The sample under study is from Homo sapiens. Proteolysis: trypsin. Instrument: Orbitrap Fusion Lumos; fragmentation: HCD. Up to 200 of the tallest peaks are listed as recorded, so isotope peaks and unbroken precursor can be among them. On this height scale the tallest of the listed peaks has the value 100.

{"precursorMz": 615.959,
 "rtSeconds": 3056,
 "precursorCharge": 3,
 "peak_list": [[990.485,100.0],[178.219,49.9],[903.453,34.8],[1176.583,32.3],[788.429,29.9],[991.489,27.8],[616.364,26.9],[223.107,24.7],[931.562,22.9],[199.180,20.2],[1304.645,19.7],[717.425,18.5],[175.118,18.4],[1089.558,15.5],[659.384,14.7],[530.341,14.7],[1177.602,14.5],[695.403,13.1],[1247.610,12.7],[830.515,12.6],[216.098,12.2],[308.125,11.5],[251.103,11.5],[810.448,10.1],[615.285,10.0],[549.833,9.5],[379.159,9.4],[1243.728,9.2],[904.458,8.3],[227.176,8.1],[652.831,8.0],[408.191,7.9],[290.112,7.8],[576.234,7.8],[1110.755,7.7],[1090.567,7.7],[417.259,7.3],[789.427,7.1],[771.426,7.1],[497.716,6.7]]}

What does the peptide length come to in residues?
Residue count: 16.

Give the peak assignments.
990.485  y_7
903.453  y_6
1176.583  y_9
788.429  y_5
991.489  y_7 iso1
223.107  a_2
1304.645  y_11
175.118  y_1
1089.558  y_8
659.384  y_4
530.341  y_3
1247.610  y_10
216.098  int. SGA
308.125  b_3
251.103  b_2
379.159  b_4
904.458  y_6 iso1
652.831  y_11++
290.112  b_3-H2O
1090.567  y_8 iso1
417.259  y_2
789.427  y_5 iso1

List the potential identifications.
1. YSGAYGASVSDEELK(gg)R [99%]

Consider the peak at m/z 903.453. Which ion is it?
Peak at m/z 903.453, assigned y_6: the last 6 residues (DEELKR), charge 1+.